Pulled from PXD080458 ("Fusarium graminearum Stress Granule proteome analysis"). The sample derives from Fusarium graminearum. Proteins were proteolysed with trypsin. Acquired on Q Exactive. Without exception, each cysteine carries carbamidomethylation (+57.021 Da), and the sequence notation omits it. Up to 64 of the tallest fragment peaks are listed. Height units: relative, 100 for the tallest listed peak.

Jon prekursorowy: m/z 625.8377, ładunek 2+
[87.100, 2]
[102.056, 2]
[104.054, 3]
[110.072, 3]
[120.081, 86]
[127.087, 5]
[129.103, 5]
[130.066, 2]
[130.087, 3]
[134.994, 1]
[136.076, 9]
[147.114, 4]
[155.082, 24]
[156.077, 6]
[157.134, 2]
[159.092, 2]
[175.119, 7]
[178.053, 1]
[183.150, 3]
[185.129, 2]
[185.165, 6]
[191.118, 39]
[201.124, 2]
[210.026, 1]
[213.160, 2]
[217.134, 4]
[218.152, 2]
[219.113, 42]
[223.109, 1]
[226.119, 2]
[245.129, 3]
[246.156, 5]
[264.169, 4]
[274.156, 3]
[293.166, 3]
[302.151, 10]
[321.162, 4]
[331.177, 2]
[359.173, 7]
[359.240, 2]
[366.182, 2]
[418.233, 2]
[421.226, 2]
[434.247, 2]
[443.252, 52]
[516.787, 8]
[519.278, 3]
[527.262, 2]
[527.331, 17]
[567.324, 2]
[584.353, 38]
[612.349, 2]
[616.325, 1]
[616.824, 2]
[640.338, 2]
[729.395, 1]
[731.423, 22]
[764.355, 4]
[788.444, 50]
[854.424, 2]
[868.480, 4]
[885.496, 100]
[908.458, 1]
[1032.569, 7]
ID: AFFPGFGPALAR
Confidence: almost certain
Runners-up: -
Molecular formula: C62H87N15O13
Theoretical neutral mass: 1249.6608 Da
Matched intensity: 84%
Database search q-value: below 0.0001
From protein: Mitochondrial carnitine carrier (FUG_LOCUS187848, A0A2H3FI36)
Measured neutral mass: 1249.661 Da
Residues the ladder does not order: A1-F2, P8-A9
Interpreted peaks:
y_1	175.119
y_2	246.156
y_3	359.240
y_5	527.331
y_6	584.353
y_7	731.423
y_8	788.444
y_9	885.496
y_9 2+	443.252
y_10	1032.569
y_10 2+	516.787
b_2	219.113
b_3	366.182
y_6-NH3	567.324
a_2	191.118
PG-CO internal	127.087
PG internal	155.082
AL-CO internal	157.134
AL internal	185.129
FP-CO internal	217.134
GPA internal	226.119
FP internal	245.129
FPG internal	302.151
PGFG internal	359.173
PGFGPA internal	527.262
F immonium	120.081